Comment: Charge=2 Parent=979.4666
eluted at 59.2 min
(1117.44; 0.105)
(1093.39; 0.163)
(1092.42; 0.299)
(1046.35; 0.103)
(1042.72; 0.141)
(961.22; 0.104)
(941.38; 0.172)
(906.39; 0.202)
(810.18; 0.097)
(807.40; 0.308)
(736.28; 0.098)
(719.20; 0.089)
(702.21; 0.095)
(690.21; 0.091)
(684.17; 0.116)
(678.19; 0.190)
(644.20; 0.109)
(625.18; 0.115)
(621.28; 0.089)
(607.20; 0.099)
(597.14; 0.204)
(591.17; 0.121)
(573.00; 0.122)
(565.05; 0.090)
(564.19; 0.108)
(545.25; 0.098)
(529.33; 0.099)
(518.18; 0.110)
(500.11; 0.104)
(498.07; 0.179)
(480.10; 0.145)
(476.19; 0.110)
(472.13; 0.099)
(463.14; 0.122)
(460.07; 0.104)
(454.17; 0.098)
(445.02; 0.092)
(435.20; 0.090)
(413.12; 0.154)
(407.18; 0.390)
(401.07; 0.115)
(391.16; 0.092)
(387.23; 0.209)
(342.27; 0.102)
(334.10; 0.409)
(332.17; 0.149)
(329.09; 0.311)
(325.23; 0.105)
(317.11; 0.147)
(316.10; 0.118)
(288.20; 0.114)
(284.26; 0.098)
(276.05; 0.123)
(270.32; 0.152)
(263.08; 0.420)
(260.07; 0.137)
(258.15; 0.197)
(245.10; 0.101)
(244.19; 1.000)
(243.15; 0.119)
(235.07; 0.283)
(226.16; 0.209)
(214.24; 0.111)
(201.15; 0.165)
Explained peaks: y(2) +PK 244.19; y(3) +Y 407.18; y(5) +TL 621.28; y(6) +D 736.28; y(7) +A 807.40; y(8) +V 906.39; y(9) +W 1092.42; b(2) +MM 263.08; b(3) +A 334.10; b(4) +E 463.14; b(5) +Q 591.17; y(2)-H2O 226.16; b(3)-H2O 316.10; a(2) 235.07; a(4) 435.20; y(9) M+1 1093.39
Peptide candidates:
* MMAEQFQWVADTLYPK: 0.99
Mass error: +3.7 ppm
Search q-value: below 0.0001
Observed mass: 1956.919 Da

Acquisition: Sampled organism(s): Bacillus subtilis subsp. subtilis NCIB 3610 = ATCC 6051 = DSM 10. The sample: strain: NCIB 3610; material: pellicle biofilm cells; time: 32 h. Digestion protease: trypsin. The fragments were produced by HCD. Fragment tolerance: 0.5 m/z.